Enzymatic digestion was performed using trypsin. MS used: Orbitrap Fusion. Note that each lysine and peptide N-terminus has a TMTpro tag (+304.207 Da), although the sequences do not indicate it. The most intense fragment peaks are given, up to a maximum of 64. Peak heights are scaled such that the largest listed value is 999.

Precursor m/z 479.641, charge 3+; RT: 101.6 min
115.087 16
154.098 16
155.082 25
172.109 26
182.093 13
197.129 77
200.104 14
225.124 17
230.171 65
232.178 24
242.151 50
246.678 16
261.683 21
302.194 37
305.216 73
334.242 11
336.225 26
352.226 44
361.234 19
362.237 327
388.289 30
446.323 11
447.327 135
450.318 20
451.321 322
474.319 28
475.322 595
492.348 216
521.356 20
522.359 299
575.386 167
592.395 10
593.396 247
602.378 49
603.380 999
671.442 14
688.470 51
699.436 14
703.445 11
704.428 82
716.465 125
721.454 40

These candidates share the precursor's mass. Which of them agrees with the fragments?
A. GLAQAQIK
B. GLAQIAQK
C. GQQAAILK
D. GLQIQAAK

D

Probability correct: 0.99
Explained peaks: 603.380 is b3 | 475.322 is b2 | 362.237 is b1 | 451.321 is y1 | 522.359 is y2 | 593.396 is y3 | 575.386 is a3 | 447.327 is a2 | 716.465 is b4 | 704.428 is y4-NH3 | 305.216 is whole tag | 688.470 is a4 | 242.151 is LQ internal | 721.454 is y4 | 172.109 is QA-CO internal | 261.683 is y2²⁺ | 361.234 is y4²⁺ | 699.436 is b4-NH3 | 200.104 is QA internal | 334.242 is a1 | 703.445 is y4-H2O